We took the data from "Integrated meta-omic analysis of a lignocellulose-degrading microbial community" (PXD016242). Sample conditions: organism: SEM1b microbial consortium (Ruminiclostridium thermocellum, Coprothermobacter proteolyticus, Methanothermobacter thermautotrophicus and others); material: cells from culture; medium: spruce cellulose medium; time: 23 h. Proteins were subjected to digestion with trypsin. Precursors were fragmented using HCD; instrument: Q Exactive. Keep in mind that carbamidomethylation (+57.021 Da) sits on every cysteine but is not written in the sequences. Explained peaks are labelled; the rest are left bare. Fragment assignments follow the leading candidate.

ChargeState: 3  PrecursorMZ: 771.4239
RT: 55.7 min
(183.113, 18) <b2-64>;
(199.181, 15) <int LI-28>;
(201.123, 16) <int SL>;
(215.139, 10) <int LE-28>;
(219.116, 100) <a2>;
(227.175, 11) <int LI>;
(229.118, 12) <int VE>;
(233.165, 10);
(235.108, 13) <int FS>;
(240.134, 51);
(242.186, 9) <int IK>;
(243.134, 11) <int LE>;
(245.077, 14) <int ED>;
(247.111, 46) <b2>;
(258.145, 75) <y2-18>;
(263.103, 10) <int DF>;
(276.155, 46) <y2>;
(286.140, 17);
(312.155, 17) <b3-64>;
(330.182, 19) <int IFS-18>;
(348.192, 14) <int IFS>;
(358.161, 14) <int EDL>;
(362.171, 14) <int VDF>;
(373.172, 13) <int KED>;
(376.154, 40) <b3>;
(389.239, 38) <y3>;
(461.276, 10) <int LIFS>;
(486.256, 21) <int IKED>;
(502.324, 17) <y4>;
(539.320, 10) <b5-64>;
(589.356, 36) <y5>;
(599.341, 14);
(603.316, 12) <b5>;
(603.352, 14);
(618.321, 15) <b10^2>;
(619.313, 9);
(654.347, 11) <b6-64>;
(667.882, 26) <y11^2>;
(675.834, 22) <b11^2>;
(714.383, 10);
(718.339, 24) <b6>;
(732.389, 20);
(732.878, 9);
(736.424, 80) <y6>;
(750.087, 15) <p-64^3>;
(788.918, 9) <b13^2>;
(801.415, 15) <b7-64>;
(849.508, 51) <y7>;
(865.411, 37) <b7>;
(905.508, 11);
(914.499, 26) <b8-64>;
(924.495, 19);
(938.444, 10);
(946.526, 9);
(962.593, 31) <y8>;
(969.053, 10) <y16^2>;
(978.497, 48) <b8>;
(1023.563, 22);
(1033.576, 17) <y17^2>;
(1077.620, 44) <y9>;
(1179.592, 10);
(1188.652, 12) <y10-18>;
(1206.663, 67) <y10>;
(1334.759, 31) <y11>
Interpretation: M[Oxidation]VEKVDFIKEDLIFSLLEK
Estimated confidence: confident
Competing matches: -
Modifications: oxidation on M1; Formula: C107H174N22O32S; Calculated monoisotopic mass: 2311.2385 Da; Explained intensity: 84%; Bonds covered: 15 of 18; From protein: Biotin and thiamin synthesis associated (Cthe_0654, A3DD60); Position in protein: 1-19; Taxon: Acetivibrio thermocellus